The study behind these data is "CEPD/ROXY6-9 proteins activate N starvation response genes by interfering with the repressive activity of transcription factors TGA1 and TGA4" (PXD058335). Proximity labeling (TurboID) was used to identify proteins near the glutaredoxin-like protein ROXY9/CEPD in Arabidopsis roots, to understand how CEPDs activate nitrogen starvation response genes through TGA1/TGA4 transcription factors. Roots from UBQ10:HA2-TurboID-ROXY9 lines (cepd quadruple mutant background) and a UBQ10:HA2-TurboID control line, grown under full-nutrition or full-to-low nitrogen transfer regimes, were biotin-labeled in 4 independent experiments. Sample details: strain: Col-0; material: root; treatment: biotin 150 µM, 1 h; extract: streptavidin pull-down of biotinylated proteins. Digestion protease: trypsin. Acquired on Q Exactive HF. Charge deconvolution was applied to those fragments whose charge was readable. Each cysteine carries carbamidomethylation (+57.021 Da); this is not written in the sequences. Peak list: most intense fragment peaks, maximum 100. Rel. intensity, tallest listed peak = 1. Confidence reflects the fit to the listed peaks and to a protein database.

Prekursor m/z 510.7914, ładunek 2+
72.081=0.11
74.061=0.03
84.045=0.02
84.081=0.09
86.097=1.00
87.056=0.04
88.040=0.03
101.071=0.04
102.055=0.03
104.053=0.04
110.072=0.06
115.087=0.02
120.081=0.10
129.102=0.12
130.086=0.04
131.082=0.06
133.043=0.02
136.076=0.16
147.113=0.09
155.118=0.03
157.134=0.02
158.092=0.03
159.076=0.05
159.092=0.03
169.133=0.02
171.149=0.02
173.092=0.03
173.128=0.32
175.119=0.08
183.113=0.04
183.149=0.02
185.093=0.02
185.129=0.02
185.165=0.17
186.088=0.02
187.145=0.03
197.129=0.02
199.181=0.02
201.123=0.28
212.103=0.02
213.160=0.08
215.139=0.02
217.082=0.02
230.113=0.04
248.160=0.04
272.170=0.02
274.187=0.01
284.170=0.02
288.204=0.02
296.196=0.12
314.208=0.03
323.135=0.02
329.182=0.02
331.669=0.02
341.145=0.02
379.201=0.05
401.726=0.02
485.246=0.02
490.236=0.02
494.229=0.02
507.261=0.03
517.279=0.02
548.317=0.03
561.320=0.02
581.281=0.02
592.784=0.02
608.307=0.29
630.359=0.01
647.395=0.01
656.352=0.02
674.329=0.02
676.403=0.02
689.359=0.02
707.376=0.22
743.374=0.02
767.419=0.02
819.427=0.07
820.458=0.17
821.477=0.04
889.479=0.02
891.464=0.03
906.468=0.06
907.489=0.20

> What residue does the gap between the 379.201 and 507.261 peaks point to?
They sit 128.060 apart, and that matches glutamine (Q) (residue mass 128.059).

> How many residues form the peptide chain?
9 residues.

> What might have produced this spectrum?
LSLVTQMTK (prob. 0.99)

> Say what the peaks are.
- 72.081: Imm-V
- 74.061: Imm-T
- 84.045: Imm-Q-17
- 84.081: Imm-K-17
- 86.097: Imm-L/I
- 101.071: Imm-Q
- 104.053: Imm-M
- 129.102: y1-18
- 130.086: y1-17
- 147.113: y1
- 173.128: a2
- 183.113: b2-18
- 185.165: internal LV-28
- 201.123: b2
- 212.103: internal TQ-18
- 213.160: internal LV
- 230.113: internal TQ
- 248.160: y2
- 296.196: b3-18
- 314.208: b3
- 329.182: internal VTQ
- 379.201: y3
- 401.726: y7-18^2
- 490.236: y4-17
- 507.261: y4
- 608.307: y5
- 689.359: y6-18
- 707.376: y6
- 820.458: y7
- 889.479: y8-18
- 907.489: y8

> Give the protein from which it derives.
Guanylate-binding family protein (GBPL3, F4KG14), residues 177 to 185; the same sequence is also encoded elsewhere (other genes: 3).

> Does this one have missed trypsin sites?
Missed sites: 0.